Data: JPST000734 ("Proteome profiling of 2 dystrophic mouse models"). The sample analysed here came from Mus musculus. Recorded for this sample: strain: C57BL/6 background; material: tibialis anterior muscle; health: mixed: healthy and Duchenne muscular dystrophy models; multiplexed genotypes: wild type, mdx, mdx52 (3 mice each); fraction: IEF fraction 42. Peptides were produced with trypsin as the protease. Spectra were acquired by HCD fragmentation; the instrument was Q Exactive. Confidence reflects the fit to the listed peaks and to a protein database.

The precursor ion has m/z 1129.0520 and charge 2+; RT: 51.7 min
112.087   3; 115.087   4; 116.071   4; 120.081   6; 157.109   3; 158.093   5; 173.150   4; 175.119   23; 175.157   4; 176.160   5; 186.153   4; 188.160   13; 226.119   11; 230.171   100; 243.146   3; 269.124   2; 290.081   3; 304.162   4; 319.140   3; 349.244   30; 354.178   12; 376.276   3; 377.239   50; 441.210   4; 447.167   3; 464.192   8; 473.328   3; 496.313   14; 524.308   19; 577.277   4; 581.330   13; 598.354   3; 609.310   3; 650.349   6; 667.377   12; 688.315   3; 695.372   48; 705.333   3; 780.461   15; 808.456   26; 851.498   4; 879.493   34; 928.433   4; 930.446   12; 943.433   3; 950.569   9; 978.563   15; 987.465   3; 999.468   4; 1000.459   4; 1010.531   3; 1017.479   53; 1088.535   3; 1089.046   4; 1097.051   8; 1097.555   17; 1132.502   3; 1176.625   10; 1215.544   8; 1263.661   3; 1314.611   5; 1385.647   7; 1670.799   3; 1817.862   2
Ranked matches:
1) [+229.1629]-FFGNLAVM[+15.9949]DSPQQIC[+57.0215]ER, 0.99
Chemical formula: C95[13C]4H154N25[15N]O30S2; Error: +1.1 ppm; Matched intensity: 88%; Cleavages seen: 15 of 16; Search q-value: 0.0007; Protein: 26S proteasome non-ATPase regulatory subunit 5 (Psmd5, Q8BJY1); Position in protein: 276-292; Protein's organism: Mus musculus; Residues whose order the peaks leave open: P11-Q12
Peaks accounted for:
112.09	R-NH3 immonium
120.08	F immonium
157.11	y1-H2O
158.09	y1-NH3
175.12	y1
226.12	int. PQ
230.17	whole tag
290.08	int. C[+57.0215]E
304.16	y2
319.14	int. FGN
349.24	a1
354.18	int. PQQ
377.24	b1
441.21	int. SPQQ
447.17	y3-NH3
464.19	y3
496.31	a2
524.31	b2
577.28	y4
581.33	b3
667.38	a4
688.32	y5-NH3
695.37	b4
705.33	y5
780.46	a5
808.46	b5
851.50	a6
879.49	b6
930.45	y7
950.57	a7
978.56	b7
999.47	y8-H2O
1000.46	y8-NH3
1017.48	y8
1097.05	precursor-CH4SO(2+)
1097.56	precursor-CH4SO(2+) 13C
1132.50	y9
1176.63	b9-CH4SO
1215.54	y10-CH4SO
1263.66	b10-CH4SO
1314.61	y11-CH4SO
1385.65	y12-CH4SO